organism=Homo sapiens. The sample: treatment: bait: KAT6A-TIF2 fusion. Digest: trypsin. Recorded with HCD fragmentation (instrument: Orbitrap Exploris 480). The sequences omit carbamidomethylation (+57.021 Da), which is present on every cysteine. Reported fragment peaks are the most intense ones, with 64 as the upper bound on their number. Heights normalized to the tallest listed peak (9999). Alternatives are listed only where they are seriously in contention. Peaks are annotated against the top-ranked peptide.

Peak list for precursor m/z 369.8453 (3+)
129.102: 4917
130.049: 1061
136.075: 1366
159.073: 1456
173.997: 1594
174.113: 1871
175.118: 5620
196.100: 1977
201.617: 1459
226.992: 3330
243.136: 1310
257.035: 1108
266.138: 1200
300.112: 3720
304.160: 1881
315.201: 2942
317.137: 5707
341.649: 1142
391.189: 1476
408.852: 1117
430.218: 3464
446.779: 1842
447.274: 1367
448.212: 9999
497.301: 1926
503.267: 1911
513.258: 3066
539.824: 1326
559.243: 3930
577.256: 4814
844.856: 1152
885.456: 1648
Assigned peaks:
y1	175.118
y2	304.160
y3	391.189
y3++	196.100
y4	448.212
y5	577.256
b2	317.137
b2++	159.073
b3	430.218
b4++	266.138
y5-H2O	559.243
b2-NH3	300.112
b4-H2O	513.258
Likeliest peptide: CRLTEGSER, 0.99
Monoisotopic mass: 1106.5139 Da
Share of listed intensity explained: 58%
Bonds covered: 7 of 8
Protein match: Histone acetyltransferase KAT6A (KAT6A, Q92794)
Neutral mass: 1106.514 Da
Residues whose order the peaks leave open: C1-R2